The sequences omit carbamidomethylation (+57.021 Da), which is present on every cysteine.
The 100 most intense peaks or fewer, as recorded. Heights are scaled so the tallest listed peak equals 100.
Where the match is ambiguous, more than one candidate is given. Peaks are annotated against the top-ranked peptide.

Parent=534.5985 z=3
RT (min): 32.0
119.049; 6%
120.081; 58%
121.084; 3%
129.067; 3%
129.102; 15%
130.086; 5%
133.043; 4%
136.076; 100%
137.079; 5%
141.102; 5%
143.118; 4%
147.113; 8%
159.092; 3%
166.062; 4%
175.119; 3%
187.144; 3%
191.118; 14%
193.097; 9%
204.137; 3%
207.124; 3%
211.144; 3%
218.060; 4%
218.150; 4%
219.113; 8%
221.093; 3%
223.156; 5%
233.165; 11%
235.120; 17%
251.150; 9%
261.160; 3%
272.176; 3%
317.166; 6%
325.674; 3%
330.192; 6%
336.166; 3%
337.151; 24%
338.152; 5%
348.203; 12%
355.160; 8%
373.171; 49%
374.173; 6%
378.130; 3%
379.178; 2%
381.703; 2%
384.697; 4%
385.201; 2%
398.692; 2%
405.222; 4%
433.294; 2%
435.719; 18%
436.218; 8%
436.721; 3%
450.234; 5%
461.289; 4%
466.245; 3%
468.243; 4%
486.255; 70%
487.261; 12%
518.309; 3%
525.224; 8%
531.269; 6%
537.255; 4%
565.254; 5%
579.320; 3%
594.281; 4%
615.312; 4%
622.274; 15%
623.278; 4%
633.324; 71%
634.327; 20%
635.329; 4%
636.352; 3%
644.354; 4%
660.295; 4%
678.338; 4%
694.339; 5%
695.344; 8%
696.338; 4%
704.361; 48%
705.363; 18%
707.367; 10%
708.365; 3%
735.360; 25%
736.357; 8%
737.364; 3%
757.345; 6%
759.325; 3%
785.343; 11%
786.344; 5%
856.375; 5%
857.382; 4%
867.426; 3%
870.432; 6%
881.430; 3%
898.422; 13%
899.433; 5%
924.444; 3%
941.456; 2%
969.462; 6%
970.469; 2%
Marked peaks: none made
Suggested sequence: no reliable match
Observed mass: 1600.774 Da

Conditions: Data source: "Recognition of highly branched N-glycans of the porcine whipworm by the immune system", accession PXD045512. The sample comes from Trichuris suis. The peptides result from digestion with trypsin. MS used: Q Exactive.